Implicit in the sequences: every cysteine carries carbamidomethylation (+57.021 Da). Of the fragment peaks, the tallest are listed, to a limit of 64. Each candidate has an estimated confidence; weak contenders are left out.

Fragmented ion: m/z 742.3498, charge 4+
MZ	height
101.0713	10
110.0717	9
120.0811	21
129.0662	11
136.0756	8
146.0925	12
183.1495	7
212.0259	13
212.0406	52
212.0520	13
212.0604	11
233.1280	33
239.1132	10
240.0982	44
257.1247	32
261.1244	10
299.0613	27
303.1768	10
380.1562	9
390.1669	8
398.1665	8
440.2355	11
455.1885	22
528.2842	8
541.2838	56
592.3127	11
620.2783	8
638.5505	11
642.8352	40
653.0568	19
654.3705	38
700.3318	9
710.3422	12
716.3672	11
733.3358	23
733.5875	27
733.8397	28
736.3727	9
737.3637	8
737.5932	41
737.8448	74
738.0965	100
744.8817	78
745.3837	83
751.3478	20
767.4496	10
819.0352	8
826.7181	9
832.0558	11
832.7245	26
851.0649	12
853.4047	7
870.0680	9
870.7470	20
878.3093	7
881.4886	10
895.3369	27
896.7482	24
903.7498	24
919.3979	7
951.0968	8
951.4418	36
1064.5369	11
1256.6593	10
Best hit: (ac)-GEKPYECVQCGKGFTQSSNLITHQR 90%
Chemical formula: C125H196N38O42S2; Monoisotopic mass: 2965.3811 Da; Precursor error: -3.7 ppm; Intensity explained: 45%; Bond coverage: 12 of 24; Protein's organism: Homo sapiens
Interpreted peaks: 303.1768 [y2+]; 440.2355 [y3+]; 541.2838 [y4+]; 654.3705 [y5+]; 767.4496 [y6+]; 881.4886 [y7+]; 528.2842 [y9++]; 592.3127 [y10++]; 642.8352 [y11++]; 716.3672 [y12++]; 744.8817 [y13++]; 870.7470 [y22+++]; 736.3727 [y13-NH3++]; 737.8448 [prec-H2O++++]; 738.0965 [prec-NH3++++]; 390.1669 [internal PYE]; 101.0713 [imm(Q)]; 110.0717 [imm(H)]; 120.0811 [imm(F)]; 136.0756 [imm(Y)]; 745.3837 [y13++ 13C]

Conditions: The sample was obtained from Homo sapiens. Sample details: strain: U2OS; material: cells; method: Q Exactive HF; fraction: F4. The peptide ions were fragmented by HCD.